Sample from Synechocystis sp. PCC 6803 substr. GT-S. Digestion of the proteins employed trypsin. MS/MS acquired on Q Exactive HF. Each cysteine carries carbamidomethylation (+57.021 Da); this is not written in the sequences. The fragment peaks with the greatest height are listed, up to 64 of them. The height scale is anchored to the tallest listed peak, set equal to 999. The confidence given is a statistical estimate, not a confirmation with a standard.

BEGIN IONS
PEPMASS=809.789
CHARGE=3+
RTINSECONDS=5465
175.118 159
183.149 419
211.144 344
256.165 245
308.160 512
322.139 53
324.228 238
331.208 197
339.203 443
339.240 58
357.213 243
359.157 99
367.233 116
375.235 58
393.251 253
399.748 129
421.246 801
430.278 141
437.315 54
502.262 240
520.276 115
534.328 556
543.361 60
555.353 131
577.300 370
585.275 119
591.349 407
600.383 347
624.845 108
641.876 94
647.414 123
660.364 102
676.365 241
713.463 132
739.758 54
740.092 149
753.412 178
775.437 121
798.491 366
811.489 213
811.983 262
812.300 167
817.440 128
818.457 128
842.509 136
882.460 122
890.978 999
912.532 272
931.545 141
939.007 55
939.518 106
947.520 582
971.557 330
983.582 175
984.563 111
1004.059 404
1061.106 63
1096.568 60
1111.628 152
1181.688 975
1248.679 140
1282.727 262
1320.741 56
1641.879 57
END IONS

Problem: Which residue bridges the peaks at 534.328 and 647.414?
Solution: The step is 113.086; leucine or isoleucine (L/I) has residue mass 113.084 and matches it.

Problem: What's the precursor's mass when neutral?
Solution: A neutral mass of 2426.345 Da follows from (m/z − 1.00728) × 3.

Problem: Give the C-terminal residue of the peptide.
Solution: Arginine (R).

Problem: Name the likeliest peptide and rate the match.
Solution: [-17.0265]-QVPLLIFQSVAHQANPNVLSLR, probability 99%

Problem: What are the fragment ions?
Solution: 890.978: y16(2+), 421.246: b4, 947.520: y17(2+), 534.328: b5, 308.160: b3, 183.149: internal PL-28, 1004.059: y18(2+), 798.491: y7, 211.144: internal PL, 912.532: y8, 393.251: a4, 324.228: internal PLL, 753.412: y14(2+), 175.118: y1, 1111.628: y10, 1248.679: y11, 399.748: y7(2+), 817.440: y15(2+), 647.414: b6, 882.460: y16-17(2+), 624.845: y11(2+), 660.364: y12(2+), 375.235: y3, 939.007: y17-17(2+), 437.315: internal PLLI, 739.758: y20(3+)